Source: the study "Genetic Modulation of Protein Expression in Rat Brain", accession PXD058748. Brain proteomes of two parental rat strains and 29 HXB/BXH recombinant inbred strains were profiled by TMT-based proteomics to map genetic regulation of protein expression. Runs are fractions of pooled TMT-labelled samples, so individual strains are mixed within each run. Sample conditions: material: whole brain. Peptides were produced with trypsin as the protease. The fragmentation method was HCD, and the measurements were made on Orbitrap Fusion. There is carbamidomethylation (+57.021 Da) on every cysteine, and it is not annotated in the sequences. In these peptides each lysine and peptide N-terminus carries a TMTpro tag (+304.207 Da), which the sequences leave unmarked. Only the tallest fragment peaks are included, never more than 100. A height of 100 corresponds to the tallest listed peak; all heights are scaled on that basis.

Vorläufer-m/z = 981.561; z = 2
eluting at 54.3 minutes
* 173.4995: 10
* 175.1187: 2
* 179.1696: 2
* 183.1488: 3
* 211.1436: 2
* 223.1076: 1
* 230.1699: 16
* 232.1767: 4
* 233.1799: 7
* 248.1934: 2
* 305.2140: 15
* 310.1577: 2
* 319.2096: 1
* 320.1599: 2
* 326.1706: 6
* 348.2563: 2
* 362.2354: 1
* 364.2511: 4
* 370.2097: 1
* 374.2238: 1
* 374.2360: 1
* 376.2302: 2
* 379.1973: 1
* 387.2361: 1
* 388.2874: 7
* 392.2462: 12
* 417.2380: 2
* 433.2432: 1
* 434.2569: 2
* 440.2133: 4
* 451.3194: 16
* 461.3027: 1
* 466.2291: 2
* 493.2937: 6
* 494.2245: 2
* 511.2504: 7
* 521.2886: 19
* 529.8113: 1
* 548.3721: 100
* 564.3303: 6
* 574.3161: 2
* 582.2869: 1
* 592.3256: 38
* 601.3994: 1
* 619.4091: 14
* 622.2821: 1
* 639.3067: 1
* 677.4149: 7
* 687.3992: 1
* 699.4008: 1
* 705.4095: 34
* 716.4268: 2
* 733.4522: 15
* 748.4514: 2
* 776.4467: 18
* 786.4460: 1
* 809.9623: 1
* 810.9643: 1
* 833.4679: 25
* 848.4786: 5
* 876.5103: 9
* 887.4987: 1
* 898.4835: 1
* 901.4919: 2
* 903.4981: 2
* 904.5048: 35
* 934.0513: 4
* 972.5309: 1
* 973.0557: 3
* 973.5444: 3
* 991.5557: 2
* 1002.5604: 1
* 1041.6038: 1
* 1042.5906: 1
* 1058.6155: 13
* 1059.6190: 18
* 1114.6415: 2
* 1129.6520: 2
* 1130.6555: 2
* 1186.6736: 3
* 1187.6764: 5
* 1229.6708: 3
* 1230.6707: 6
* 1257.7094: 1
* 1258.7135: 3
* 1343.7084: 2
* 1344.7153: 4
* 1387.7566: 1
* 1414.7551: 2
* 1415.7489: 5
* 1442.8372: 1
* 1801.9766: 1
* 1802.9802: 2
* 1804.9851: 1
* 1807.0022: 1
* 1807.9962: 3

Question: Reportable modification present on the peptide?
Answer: Nope.

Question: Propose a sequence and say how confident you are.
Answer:
1. SEALAGAPLDNAPK (99%)

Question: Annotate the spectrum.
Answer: 183.1488 -> PL-CO internal, 211.1436 -> PL internal, 305.2140 -> whole tag, 326.1706 -> PLD internal, 364.2511 -> a1, 392.2462 -> b1, 440.2133 -> PLDN internal, 451.3194 -> y1, 493.2937 -> a2, 511.2504 -> PLDNA internal, 521.2886 -> b2, 529.8113 -> y7²⁺, 548.3721 -> y2, 564.3303 -> a3, 574.3161 -> b3-H2O, 592.3256 -> b3, 601.3994 -> y3-H2O, 619.4091 -> y3, 677.4149 -> a4, 687.3992 -> b4-H2O, 705.4095 -> b4, 716.4268 -> y4-NH3, 733.4522 -> y4, 748.4514 -> a5, 776.4467 -> b5, 833.4679 -> b6, 848.4786 -> y5, 876.5103 -> a7, 904.5048 -> b7, 973.0557 -> precursor-NH3²⁺, 1058.6155 -> y7, 1114.6415 -> b9, 1129.6520 -> y8, 1130.6555 -> y8 iso1, 1186.6736 -> y9, 1187.6764 -> y9 iso1, 1229.6708 -> b10, 1257.7094 -> y10, 1343.7084 -> b11, 1414.7551 -> b12

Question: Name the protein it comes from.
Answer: Large ribosomal subunit protein bL12m (Mrpl12, D3ZXF9), residues 121 to 134.

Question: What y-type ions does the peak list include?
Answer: y1, y2, y3, y4, y5, y7, y8, y9 and y10.

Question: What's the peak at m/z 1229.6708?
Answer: The ion b10 accounts for m/z 1229.6708: the first 10 residues (SEALAGAPLD), charge 1+.

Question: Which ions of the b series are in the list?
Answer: b1, b2, b3, b4, b5, b6, b7, b9, b10, b11 and b12.